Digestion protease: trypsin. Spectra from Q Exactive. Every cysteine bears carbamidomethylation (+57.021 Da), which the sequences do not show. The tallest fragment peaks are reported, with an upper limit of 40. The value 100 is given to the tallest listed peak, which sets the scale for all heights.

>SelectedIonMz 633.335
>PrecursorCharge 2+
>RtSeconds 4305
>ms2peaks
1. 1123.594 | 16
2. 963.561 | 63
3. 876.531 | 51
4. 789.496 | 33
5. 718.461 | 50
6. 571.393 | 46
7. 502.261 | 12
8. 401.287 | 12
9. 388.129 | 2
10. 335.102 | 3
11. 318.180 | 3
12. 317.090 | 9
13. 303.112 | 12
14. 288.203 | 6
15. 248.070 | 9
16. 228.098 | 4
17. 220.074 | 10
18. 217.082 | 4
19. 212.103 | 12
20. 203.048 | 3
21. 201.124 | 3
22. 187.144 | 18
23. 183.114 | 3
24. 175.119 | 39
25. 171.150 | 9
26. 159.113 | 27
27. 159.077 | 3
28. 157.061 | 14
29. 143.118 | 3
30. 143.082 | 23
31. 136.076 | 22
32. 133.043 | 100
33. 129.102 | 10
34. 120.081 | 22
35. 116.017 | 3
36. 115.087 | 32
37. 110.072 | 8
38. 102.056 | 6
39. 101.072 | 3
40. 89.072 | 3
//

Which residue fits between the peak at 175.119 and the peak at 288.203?
Gap: 113.084 | Match: leucine or isoleucine (L/I) | Residue mass: 113.084

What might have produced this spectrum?
1. AACSSAFGLLLR [near certain, 99%]

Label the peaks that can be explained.
115.087: a2
120.081: F immonium
133.043: C(cam) immonium
143.082: b2
159.077: internal SA
175.119: y1
220.074: internal CS-CO
248.070: internal CS
288.203: y2
303.112: b3
317.090: internal CSS-H2O
318.180: internal FGL
335.102: internal CSS
401.287: y3
571.393: y5
718.461: y6
789.496: y7
876.531: y8
963.561: y9
1123.594: y10

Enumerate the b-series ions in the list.
b2 and b3.

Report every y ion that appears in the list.
y1, y2, y3, y5, y6, y7, y8, y9 and y10.